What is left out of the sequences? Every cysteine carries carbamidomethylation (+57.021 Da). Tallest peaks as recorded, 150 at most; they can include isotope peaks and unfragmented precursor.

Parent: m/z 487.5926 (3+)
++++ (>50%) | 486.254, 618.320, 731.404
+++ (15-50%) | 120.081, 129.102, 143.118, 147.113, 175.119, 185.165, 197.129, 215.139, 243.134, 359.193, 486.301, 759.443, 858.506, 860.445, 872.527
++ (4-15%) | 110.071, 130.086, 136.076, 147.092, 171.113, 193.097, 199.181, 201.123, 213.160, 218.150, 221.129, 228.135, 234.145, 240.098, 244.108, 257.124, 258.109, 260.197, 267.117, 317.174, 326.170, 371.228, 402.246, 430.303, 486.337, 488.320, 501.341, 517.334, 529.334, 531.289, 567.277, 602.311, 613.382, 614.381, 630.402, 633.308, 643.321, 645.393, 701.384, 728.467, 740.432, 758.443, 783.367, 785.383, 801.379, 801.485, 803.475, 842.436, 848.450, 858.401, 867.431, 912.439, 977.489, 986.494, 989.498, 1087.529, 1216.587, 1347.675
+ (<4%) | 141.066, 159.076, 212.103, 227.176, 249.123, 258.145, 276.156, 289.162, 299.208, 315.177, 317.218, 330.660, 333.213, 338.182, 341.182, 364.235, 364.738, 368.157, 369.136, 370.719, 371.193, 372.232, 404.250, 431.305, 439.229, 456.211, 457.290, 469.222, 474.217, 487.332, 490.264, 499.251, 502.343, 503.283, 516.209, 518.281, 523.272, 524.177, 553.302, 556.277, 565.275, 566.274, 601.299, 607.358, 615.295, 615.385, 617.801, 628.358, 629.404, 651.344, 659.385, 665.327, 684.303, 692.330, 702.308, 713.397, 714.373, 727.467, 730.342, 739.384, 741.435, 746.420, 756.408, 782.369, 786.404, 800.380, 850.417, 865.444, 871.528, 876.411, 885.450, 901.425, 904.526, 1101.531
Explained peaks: 147.113 = y1 +K, 359.193 = y3 +PD, 474.217 = y4 +D, 602.311 = y5 +K, 701.384 = y6 +V, 848.450 = y7 +F, 977.489 = y8 +E, 617.801 = y10²⁺ +EQ, 1347.675 = y11 +L, 227.176 = b2 +LL, 129.102 = y1-H2O, 130.086 = y1-NH3, 341.182 = y3-H2O, 456.211 = y4-H2O, 1087.529 = y9-H2O, 1216.587 = y10-H2O, 842.436 = b7-NH3, 199.181 = a2, 120.081 = immonium F
Assignment: LLEQEFVKDPDK (90%)
Modified residues: none | Formula: C66H105N15O22 | Mass error: +0.1 ppm | Cleavages seen: 9 of 11 | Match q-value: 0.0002 | Neutral mass: 1459.756 Da | Specificity: one end was not made by the enzyme | Order not shown by the fragments: E3-Q4, P10-D11

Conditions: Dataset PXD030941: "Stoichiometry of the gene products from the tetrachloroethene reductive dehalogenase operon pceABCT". The peptides result from digestion with trypsin. The spectra were recorded on Orbitrap Exploris 480.